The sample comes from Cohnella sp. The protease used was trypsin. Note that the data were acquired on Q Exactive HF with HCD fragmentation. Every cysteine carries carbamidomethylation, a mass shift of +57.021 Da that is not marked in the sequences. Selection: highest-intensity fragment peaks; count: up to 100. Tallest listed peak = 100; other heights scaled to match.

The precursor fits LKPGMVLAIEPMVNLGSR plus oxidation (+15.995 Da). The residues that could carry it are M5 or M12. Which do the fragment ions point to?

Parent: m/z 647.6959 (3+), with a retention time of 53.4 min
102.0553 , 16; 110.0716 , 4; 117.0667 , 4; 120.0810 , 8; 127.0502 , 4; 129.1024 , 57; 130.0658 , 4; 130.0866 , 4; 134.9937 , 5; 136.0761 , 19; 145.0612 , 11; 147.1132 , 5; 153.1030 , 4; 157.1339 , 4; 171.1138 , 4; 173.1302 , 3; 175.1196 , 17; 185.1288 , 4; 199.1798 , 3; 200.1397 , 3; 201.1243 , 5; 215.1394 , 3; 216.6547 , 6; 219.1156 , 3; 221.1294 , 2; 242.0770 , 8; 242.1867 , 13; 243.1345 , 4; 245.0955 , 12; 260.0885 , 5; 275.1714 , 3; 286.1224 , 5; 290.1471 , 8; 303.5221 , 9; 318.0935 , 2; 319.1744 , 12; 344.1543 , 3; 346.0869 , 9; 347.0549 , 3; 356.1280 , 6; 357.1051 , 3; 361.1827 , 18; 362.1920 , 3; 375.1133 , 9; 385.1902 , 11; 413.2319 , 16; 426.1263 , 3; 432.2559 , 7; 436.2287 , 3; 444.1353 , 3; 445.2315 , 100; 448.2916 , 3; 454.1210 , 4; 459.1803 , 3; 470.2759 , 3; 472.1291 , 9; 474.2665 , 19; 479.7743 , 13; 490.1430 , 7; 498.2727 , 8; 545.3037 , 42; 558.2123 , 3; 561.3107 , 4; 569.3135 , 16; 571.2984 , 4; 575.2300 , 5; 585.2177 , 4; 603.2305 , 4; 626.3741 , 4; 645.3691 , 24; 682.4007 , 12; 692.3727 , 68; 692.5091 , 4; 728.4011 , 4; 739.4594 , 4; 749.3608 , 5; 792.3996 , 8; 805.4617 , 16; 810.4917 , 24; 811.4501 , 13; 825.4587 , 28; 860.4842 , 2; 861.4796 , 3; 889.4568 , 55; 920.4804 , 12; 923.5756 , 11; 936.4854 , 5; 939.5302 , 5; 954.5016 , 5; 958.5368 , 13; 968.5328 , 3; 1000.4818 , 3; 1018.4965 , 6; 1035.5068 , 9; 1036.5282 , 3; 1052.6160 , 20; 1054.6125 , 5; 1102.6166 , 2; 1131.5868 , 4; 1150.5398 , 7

Ion(s) y(8)++ at 445.2315, b(8) at 810.4917 and y(8) at 889.4568: match for M12, no match for M5. With the modification at M12, the peptide reads LKPGMVLAIEPM[+15.9949]VNLGSR.

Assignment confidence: near certain, 99%
Peak labels:
imm. E 102.0553
y(1) 175.1196
b(2) 242.1867
internal-PGM 286.1224
y(3) 319.1744
internal-PGMV 385.1902
y(8)-CH4SO++ 413.2319
y(4) 432.2559
y(8)-H2O++ 436.2287
y(8)++ 445.2315
internal-PGMVL 498.2727
internal-PGMVLA 569.3135
b(6) 626.3741
y(6) 645.3691
y(7)-CH4SO 728.4011
b(7) 739.4594
y(7) 792.3996
b(8) 810.4917
y(8)-CH4SO 825.4587
y(8) 889.4568
b(9) 923.5756
y(9)-CH4SO 954.5016
y(9)-H2O 1000.4818
y(9) 1018.4965
b(10) 1052.6160
y(10) 1131.5868